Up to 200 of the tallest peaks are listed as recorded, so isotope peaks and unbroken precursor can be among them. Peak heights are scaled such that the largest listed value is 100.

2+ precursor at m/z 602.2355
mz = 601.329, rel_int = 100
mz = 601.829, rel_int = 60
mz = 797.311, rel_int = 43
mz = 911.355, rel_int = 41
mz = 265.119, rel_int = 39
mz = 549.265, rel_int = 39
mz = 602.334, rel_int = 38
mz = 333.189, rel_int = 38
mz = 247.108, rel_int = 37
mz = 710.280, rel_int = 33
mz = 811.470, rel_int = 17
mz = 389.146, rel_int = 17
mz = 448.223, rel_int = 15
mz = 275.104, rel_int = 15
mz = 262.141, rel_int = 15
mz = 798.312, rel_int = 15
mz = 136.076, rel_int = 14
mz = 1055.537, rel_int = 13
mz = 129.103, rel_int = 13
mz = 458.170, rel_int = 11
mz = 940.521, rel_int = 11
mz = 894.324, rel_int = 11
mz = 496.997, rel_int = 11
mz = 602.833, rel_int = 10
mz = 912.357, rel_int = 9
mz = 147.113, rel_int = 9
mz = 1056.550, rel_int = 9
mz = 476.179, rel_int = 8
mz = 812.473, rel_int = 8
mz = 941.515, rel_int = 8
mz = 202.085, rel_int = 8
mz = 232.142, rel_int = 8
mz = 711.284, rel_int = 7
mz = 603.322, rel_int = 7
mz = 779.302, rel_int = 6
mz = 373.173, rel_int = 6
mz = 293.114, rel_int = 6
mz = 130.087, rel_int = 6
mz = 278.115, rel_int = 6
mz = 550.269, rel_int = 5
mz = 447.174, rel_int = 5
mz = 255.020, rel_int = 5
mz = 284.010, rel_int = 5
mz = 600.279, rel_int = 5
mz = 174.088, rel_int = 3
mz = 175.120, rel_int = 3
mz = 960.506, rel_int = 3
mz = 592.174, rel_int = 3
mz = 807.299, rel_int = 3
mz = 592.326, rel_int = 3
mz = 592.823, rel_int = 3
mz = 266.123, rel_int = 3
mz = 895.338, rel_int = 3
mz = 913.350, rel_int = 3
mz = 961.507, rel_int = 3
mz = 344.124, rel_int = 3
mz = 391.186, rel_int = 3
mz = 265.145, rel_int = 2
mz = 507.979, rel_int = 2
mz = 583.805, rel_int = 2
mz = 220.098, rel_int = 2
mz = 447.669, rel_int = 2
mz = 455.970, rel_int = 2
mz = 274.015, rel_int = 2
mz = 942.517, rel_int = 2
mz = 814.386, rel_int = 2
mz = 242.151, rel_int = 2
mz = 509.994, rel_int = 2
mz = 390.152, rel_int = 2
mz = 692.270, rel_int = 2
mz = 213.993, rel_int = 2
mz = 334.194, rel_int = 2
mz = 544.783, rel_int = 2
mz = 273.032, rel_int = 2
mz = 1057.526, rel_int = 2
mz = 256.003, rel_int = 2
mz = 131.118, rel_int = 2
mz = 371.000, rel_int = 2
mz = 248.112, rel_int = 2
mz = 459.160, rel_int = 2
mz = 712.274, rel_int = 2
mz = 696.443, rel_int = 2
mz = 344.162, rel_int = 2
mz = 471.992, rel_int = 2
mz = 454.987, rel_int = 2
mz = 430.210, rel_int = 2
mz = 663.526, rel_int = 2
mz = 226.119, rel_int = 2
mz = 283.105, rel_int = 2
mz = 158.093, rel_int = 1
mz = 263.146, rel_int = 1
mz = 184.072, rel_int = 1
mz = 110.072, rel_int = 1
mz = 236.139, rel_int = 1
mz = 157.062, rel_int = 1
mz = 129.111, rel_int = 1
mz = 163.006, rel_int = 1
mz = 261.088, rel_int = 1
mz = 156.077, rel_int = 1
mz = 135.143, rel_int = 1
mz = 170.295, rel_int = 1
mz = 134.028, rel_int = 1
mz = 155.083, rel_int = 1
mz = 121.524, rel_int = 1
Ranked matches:
1) EYN(deam)SC(cam)TDTGR - 0.99
Modified residues: deamidation on N3 and carbamidomethylation on C5 | Formula: C46H70N14O22S | Monoisotopic mass: 1202.4510 Da | Precursor mass error: +4.5 ppm | Cleavages seen: 5 of 9 | Taxon: Homo sapiens | Observed mass: 1202.456 Da | Residues the ladder does not order: E1-Y2, N3-C5, T6-D7
Peak annotations: 136.076 [Imm-Y], 158.093 [y1-NH3], 175.120 [y1], 232.142 [y2], 265.119 [a2], 266.123 [a2+i], 275.104 [b2-H2O], 293.114 [b2], 333.189 [y3], 334.194 [y3+i], 430.210 [y4-H2O], 447.174 [y8-H2O^2], 447.669 [y8-NH3^2], 549.265 [y5], 550.269 [y5+i], 692.270 [y6-NH3], 779.302 [y7-NH3], 894.324 [y8-NH3], 911.355 [y8], 912.357 [y8+i]

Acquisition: Derived from Homo sapiens. The proteins underwent trypsin digestion. Fragmented using HCD.